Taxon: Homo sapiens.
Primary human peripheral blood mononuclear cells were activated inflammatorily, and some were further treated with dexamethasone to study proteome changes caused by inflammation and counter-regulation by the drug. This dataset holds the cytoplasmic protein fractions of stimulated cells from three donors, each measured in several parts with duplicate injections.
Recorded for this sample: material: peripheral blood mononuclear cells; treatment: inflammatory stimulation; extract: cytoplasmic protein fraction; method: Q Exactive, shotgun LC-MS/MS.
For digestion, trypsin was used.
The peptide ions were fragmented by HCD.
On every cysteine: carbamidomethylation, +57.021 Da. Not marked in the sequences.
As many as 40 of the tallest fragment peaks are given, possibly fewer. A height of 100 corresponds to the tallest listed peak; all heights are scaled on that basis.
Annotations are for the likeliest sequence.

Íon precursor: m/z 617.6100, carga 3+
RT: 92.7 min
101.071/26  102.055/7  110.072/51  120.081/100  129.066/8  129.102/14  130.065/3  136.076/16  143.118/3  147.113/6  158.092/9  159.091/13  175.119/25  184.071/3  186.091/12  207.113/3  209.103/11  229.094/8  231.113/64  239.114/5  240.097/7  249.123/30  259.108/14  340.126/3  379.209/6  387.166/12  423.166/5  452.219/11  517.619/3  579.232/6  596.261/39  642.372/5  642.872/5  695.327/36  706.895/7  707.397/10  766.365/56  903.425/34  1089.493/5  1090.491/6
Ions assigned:
m/z 101.071: immonium Q
m/z 102.055: a1
m/z 110.072: immonium H
m/z 120.081: immonium F
m/z 158.092: y1-NH3
m/z 159.091: immonium W
m/z 175.119: y1
m/z 209.103: int(HA)
m/z 229.094: int(NN)
m/z 249.123: a2
m/z 259.108: b2-H2O
m/z 379.209: y3
m/z 387.166: b3-H2O
m/z 452.219: y8(2+)
m/z 579.232: y5-NH3
m/z 596.261: y5
m/z 695.327: y6
m/z 766.365: y7
m/z 903.425: y8
What it could be:
1) EFQQNNWHAVGCGFR at M+1, fairly high, 85%
Formula: C81H112N26O23S
Monoisotopic mass: 1848.8114 Da
Explained intensity: 72%
Bonds covered: 6 of 14
Organism: Homo sapiens
Residues whose order the peaks leave open: E1-W7, G11-C12, G13-F14